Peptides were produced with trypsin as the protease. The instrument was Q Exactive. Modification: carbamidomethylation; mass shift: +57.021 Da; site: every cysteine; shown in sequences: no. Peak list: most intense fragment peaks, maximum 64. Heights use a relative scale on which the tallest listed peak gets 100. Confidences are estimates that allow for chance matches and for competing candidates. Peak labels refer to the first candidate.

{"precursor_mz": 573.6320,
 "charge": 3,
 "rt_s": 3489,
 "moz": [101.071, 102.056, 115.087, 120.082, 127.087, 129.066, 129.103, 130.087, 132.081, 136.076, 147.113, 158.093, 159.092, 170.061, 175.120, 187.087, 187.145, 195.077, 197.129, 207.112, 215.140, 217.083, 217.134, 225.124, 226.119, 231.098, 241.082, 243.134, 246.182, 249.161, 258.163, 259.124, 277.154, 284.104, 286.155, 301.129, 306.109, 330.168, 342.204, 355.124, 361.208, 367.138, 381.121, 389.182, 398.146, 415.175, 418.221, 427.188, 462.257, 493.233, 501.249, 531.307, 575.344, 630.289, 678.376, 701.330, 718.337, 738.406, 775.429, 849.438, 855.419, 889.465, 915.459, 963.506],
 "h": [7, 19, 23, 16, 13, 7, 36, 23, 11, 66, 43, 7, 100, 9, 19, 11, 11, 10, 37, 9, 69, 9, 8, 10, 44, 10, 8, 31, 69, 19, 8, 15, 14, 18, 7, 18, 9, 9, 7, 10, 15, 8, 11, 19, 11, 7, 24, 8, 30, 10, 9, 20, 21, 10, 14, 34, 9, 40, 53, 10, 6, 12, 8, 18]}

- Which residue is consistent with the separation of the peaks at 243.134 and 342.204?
  The separation is 99.070, consistent with valine (V) at residue mass 99.068.

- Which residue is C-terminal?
  K = lysine.

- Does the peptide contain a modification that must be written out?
  The answer is no.

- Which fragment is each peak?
  147.113 (y1 +K); 246.182 (y2 +V); 361.208 (y3 +D); 462.257 (y4 +T); 575.344 (y5 +I); 738.406 (y6 +Y); 243.134 (b2 +EL); 342.204 (b3 +V); 129.103 (y1-H2O); 130.087 (y1-NH3); 849.438 (y7-NH3); 225.124 (b2-H2O); 102.056 (a1); 215.140 (a2); 217.083 (TD internal); 226.119 (PQ internal); 249.161 (YI-CO internal); 258.163 (VW-CO internal); 277.154 (YI internal); 286.155 (VW internal); 301.129 (WN internal); 330.168 (ITD internal); 389.182 (PQY internal); 415.175 (WNN internal); 493.233 (YITD internal); 101.071 (immonium Q); 136.076 (immonium Y); 159.092 (immonium W)

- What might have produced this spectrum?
  ELVWNNPQYITDVK (confidence 0.99)

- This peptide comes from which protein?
  Flagellar filament outer layer protein (flaA, A0A0B7GZY3, Treponema phagedenis), residues 224 to 237.

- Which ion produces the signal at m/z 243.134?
  The identity of the m/z 243.134 peak is b2: the first 2 residues (EL), charge 1+.

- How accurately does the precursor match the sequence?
  The error is +3.9 ppm, given a calculated m/z of 573.6298.

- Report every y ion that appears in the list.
  y1, y2, y3, y4, y5 and y6.